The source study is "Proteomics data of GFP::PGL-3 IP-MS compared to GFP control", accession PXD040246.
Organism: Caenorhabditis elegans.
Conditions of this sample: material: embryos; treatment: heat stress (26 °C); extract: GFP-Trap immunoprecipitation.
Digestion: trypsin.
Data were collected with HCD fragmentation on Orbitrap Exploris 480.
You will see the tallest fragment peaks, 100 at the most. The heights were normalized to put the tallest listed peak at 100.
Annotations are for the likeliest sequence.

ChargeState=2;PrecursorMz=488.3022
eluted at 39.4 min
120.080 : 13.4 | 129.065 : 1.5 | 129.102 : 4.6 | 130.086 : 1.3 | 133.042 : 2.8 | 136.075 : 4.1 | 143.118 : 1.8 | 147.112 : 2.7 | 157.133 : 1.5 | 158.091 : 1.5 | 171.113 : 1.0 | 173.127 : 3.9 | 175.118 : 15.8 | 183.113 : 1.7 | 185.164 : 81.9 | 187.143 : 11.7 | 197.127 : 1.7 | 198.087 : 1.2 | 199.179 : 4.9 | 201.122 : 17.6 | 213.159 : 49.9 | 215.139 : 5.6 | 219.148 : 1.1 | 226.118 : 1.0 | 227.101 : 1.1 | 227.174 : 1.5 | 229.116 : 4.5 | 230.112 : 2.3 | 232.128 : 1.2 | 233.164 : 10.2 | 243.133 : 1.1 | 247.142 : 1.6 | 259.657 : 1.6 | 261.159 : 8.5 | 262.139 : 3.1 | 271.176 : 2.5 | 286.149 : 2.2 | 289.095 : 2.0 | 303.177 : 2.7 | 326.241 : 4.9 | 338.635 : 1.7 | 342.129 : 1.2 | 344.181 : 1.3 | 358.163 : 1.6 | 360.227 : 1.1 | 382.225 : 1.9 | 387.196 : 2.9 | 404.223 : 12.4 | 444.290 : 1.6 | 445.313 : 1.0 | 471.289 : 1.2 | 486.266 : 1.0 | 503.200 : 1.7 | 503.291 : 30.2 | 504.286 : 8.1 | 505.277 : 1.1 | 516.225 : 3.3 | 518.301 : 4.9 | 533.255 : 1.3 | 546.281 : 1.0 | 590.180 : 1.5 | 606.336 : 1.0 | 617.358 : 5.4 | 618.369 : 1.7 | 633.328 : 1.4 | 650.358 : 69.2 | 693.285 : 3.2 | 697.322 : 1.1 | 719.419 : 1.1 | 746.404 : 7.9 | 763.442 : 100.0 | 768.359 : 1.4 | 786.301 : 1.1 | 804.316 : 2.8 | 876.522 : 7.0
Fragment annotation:
y(1) +R	175.118
y(2) +Q	303.177
y(3) +T	404.223
y(4) +V	503.291
y(5) +F	650.358
y(6) +I	763.442
y(6) 2+	382.225
y(7) +I	876.522
b(2) +VI	213.159
b(3) +I	326.241
y(1)-NH3	158.091
y(2)-NH3	286.149
y(3)-NH3	387.196
y(4)-NH3	486.266
y(5)-NH3	633.328
a(2)	185.164
internal VT-CO	173.127
internal VT-H2O	183.113
internal II-CO	199.179
internal VT	201.122
internal FV-CO	219.148
internal II	227.174
internal TQ	230.112
internal IF-CO	233.164
internal FV	247.142
internal IF	261.159
internal IFV	360.227
immonium F	120.080
Rank 1: VIIFVTQR
Probability correct: 0.99
Mods: none; Elemental formula: C46H78N12O11; Calculated monoisotopic mass: 974.5913 Da; Share of listed intensity explained: 79%; Cleavages seen: 7 of 7; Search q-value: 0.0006; Residues the ladder does not order: none